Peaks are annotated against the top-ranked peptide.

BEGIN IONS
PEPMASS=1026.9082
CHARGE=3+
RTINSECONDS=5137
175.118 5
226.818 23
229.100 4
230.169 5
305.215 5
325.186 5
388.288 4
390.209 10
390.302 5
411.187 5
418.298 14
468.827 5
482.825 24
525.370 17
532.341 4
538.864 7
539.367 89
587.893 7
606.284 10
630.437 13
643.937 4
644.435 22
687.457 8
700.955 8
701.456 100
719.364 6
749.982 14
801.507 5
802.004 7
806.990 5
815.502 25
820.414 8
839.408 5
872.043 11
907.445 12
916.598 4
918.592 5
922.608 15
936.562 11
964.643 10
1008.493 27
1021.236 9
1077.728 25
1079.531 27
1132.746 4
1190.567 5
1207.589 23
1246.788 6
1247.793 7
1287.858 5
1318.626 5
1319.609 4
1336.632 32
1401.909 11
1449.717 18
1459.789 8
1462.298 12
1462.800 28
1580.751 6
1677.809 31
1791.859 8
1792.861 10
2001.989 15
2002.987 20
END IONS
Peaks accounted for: 175.118 [y1 +R], 390.209 [y3 +SQ], 606.284 [y5 +SE], 719.364 [y6 +L], 820.414 [y7 +T], 907.445 [y8 +S], 1008.493 [y9 +T], 1079.531 [y10 +A], 1207.589 [y11 +Q], 1336.632 [y12 +E], 1449.717 [y13 +I], 1580.751 [y14 +M], 1677.809 [y15 +P], 839.408 [y15^2+], 1791.859 [y16 +N], 2001.989 [y18 +PL], 418.298 [b1 +[TMTpro]-I], 532.341 [b2 +N], 964.643 [b3 +K[TMTpro]], 482.825 [b3^2+], 1077.728 [b4 +L], 539.367 [b4^2+], 587.893 [b5^2+ +P], 1287.858 [b6 +L], 644.435 [b6^2+], 1401.909 [b7 +N], 701.456 [b7^2+], 749.982 [b8^2+ +P], 815.502 [b9^2+ +M], 872.043 [b10^2+ +I], 936.562 [b11^2+ +E], 1190.567 [y11-17], 1318.626 [y12-18], 1319.609 [y12-17], 806.990 [b9-17^2+], 390.302 [a1], 1021.236 [precursor-17^3+], 229.100 [int. PM], 325.186 [int. PLN], 305.215 [tag ion], 1792.861 [y16 iso1], 2002.987 [y18 iso1]
Peptide: [TMTpro]-INK[TMTpro]LPLNPMIEQATSTLSESQR
Match confidence: 0.99
Modifications: a TMTpro tag on the N-terminus and a TMTpro tag on K3
Chemical formula: C121[13C]14H230N32[15N]4O42S
Calculated mass: 3077.7040 Da
Bond coverage: 19 of 21
Measured neutral mass: 3077.703 Da
Order not shown by the fragments: S18-E19, S20-Q21

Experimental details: Protein digestion was performed with trypsin. What were the spectra measured on? Orbitrap Fusion Lumos.